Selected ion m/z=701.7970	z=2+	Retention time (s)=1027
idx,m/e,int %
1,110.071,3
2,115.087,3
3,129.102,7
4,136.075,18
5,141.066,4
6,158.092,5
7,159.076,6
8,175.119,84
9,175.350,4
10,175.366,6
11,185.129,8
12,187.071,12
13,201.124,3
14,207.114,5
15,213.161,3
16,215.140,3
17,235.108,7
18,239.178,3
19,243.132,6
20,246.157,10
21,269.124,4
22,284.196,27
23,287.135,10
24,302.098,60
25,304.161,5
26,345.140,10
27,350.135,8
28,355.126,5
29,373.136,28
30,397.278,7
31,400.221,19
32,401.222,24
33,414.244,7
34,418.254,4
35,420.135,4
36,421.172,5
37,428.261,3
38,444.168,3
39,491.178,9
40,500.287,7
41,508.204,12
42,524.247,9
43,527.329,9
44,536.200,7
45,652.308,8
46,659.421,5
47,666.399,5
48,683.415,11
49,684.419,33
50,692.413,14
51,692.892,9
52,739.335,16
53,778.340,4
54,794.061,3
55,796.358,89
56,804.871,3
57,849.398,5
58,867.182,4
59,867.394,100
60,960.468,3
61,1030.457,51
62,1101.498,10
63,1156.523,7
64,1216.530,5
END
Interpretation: ADDAYAGSQSFDR
Estimated probability: 0.99
Next best: nothing close
Modifications: none
Chemical formula: C58H83N17O24
Theoretical neutral mass: 1401.5797 Da
Bonds covered: 9 of 12
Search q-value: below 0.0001
Protein: Tryptophanase (Amuc_1995, B2UP35)
Taxon: Akkermansia muciniphila
Neutral mass: 1401.579 Da
Ion assignments:
175.119 → y1+
524.247 → y4+
652.308 → y5+
739.335 → y6+
796.358 → y7+
867.394 → y8+
1030.457 → y9+
1101.498 → y10+
1216.530 → y11+
187.071 → b2+
302.098 → b3+
373.136 → b4+
536.200 → b5+
158.092 → y1-NH3+
778.340 → y7-H2O+
355.126 → b4-H2O+
159.076 → a2+
345.140 → a4+
508.204 → a5+
207.114 → int AY-CO
235.108 → int AY
350.135 → int DAY
421.172 → int DAYA
136.075 → imm(Y)

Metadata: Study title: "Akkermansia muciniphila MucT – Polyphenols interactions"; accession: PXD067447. The sample is from Akkermansia muciniphila ATCC BAA-835. The sample: strain: MucT (ATCC BAA-835); material: cells; medium: basal medium; treatment: vehicle control; time: 21 h. The protease here was trypsin. Spectra from Orbitrap Exploris 480, fragmentation method HCD.